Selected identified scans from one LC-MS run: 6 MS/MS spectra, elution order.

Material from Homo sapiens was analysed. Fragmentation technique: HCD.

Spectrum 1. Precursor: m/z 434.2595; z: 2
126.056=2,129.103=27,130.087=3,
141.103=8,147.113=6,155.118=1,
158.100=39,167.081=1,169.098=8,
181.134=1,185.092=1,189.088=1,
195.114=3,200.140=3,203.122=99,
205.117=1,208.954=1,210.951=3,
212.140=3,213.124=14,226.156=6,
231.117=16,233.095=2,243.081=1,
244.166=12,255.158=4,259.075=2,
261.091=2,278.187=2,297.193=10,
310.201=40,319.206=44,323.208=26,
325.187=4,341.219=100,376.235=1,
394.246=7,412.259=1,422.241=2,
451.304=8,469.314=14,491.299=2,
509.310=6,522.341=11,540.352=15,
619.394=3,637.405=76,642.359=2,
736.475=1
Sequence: MVPAKPPK, 0.99
Calculated mass: 866.5048 Da
Backbone bonds with an ion: 7 of 7
Measured neutral mass: 866.504 Da
Marked peaks:
129.10	y1-H2O
130.09	y1-NH3
141.10	internal PA-CO
147.11	y1
169.10	internal PA
195.11	internal PP
200.14	internal AK
203.12	a2
226.16	y2-H2O
231.12	b2
244.17	y2
297.19	internal PAK
319.21	y6^2
323.21	y3-H2O
341.22	y3
394.25	internal PAKP
451.30	y4-H2O
469.31	y4
491.30	internal PAKPP
540.35	y5
637.41	y6
736.48	y7

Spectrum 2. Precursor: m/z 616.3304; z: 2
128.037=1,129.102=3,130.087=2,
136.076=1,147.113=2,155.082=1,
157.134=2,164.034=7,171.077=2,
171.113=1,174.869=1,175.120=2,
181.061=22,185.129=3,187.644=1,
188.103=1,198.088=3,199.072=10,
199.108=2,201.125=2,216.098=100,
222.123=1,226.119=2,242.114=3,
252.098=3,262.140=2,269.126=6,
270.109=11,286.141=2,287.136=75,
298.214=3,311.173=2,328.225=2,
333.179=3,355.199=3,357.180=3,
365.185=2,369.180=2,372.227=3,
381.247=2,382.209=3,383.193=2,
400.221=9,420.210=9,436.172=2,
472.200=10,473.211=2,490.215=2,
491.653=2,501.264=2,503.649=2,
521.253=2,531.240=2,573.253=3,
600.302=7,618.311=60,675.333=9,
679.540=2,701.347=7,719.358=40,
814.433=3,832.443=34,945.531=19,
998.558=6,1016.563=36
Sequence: SQALLTPTSADK, 0.99
Calculated mass: 1230.6456 Da
Backbone bonds with an ion: 10 of 11
Measured neutral mass: 1230.646 Da
Marked peaks:
129.10	y1-H2O
130.09	y1-NH3
147.11	y1
157.13	internal AL-CO
171.11	internal TP-CO
185.13	internal AL
188.10	a2
198.09	b2-H2O
199.07	b2-NH3
199.11	internal TP
216.10	b2
262.14	y2
269.13	b3-H2O
270.11	b3-NH3
286.14	internal PTS
287.14	b3
298.21	internal ALL
328.23	internal LLT
333.18	y3
357.18	internal PTSA
372.23	a4
382.21	b4-H2O
383.19	b4-NH3
400.22	b4
420.21	y4
521.25	y5
600.30	y6-H2O
618.31	y6
701.35	y7-H2O
719.36	y7
814.43	y8-H2O
832.44	y8
945.53	y9
998.56	y10-H2O
1016.56	y10

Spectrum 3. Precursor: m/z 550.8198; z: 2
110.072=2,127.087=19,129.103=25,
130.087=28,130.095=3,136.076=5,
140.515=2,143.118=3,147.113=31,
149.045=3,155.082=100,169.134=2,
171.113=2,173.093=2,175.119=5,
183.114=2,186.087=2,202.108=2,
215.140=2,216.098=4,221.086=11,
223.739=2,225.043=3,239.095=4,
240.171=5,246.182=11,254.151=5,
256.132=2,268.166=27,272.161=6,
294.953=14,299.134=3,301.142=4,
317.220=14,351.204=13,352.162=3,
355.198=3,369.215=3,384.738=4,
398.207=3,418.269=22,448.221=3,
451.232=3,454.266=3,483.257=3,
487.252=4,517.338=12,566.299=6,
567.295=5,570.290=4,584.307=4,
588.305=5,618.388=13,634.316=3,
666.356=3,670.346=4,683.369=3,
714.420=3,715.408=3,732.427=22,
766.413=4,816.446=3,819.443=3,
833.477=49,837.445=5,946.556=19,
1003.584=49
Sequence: PGLTNTVTAVK, 0.99
Calculated mass: 1099.6237 Da
Backbone bonds with an ion: 10 of 10
Measured neutral mass: 1099.625 Da
Marked peaks:
127.09	a2
129.10	y1-H2O
130.09	y1-NH3
143.12	internal GL-CO
147.11	y1
155.08	b2
171.11	internal GL
173.09	internal TA
215.14	internal LT
216.10	internal TN
240.17	a3
246.18	y2
254.15	internal GLT-H2O
268.17	b3
272.16	internal GLT
317.22	y3
351.20	b4-H2O
369.22	b4
418.27	y4
483.26	b5
517.34	y5
566.30	b6-H2O
584.31	b6
618.39	y6
666.36	b7-NH3
683.37	b7
714.42	y7-H2O
715.41	y7-NH3
732.43	y7
766.41	b8-H2O
816.45	y8-NH3
833.48	y8
837.45	b9-H2O
946.56	y9
1003.58	y10

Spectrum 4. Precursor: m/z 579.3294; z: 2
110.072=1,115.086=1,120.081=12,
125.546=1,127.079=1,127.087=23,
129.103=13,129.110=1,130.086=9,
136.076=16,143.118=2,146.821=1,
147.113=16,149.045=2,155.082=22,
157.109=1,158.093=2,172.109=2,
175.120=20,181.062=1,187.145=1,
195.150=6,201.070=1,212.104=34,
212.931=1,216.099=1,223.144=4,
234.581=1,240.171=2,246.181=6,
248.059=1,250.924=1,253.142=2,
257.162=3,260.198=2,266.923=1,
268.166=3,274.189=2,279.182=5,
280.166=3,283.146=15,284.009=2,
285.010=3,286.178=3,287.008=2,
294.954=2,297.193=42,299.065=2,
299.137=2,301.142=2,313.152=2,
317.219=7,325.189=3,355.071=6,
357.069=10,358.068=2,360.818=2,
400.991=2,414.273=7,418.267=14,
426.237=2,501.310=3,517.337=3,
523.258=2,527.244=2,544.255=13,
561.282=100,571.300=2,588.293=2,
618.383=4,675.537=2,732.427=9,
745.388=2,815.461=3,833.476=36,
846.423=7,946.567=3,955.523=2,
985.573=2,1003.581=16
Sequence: GPGLTNTVTAVK, 0.99
Calculated mass: 1156.6452 Da
Backbone bonds with an ion: 10 of 11
Measured neutral mass: 1156.644 Da
Marked peaks:
127.09	a2
129.10	y1-H2O
130.09	y1-NH3
147.11	y1
155.08	b2
212.10	b3
246.18	y2
268.17	internal PGL
297.19	a4
317.22	y3
325.19	b4
418.27	y4
426.24	b5
517.34	y5
523.26	b6-NH3
618.38	y6
732.43	y7
815.46	y8-H2O
833.48	y8
946.57	y9
985.57	y10-H2O
1003.58	y10

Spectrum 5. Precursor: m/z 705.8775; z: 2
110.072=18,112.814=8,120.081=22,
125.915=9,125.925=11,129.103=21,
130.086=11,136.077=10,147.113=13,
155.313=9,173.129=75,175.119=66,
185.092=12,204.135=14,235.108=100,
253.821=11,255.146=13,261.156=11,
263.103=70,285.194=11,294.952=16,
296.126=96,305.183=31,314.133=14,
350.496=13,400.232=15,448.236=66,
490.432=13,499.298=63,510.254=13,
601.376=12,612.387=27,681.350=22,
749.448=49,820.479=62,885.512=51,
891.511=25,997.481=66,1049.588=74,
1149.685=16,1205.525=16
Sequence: DFVGTAAHLVQPR, 0.99
Calculated mass: 1409.7415 Da
Backbone bonds with an ion: 9 of 12
Measured neutral mass: 1409.740 Da
Marked peaks:
110.07	imm(H)
120.08	imm(F)
175.12	y1
235.11	a2
255.15	y2-NH3
263.10	b2
400.23	y3
499.30	y4
612.39	y5
749.45	y6
820.48	y7
891.51	y8
1049.59	y10

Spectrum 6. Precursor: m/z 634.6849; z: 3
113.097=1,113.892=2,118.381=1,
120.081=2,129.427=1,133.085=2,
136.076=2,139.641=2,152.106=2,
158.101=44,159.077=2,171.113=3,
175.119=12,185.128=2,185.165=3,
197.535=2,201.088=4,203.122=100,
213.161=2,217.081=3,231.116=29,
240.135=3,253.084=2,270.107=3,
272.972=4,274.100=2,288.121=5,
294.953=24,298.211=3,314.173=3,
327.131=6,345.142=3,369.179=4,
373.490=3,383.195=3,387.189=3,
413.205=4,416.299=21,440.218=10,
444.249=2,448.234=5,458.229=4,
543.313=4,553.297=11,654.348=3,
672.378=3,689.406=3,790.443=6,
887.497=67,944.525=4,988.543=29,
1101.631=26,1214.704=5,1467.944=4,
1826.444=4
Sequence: MVLGSQ(deam)ALLTPTSADKLR, 0.98
Calculated mass: 1901.0292 Da
Backbone bonds with an ion: 8 of 17
Measured neutral mass: 1901.033 Da
Marked peaks:
159.08	internal SA
171.11	internal LG
175.12	y1
185.13	internal AL
185.17	internal VL-CO
201.09	internal Q(deam)A
203.12	a2
213.16	internal VL
217.08	internal SQ(deam)
231.12	b2
270.11	internal SQ(deam)A-H2O
288.12	internal SQ(deam)A
298.21	internal ALL
314.17	internal Q(deam)AL
345.14	internal GSQ(deam)A
387.19	internal LGSQ(deam)
416.30	y3
444.25	y8^2
790.44	y7
887.50	y8
988.54	y9
1101.63	y10
1214.70	y11